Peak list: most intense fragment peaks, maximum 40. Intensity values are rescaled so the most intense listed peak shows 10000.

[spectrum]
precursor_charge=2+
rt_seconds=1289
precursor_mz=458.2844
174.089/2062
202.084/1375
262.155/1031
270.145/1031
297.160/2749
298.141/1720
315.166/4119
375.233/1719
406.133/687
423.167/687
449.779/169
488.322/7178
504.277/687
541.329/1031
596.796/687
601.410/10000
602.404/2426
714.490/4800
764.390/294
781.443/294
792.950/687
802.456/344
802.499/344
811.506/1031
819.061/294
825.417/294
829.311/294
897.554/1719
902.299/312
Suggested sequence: NSILLLSR
Chance of being right: 99%
Modifications: none; Theoretical neutral mass: 914.5549 Da; Mass error: -0.7 ppm; Bonds covered: 5 of 7; Observed mass: 914.554 Da
Explained peaks: 174.09 is a2, 202.08 is b2, 262.16 is y2, 297.16 is b3-18, 298.14 is b3-17, 315.17 is b3, 375.23 is y3, 449.78 is precursor-17(2+), 488.32 is y4, 541.33 is b5, 601.41 is y5, 714.49 is y6

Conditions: Sample details: organism: Schwanniomyces etchellsii; strain: CECT 11406; material: yeast cells. The proteins had been digested by trypsin. MS/MS acquired on TripleTOF 6600+.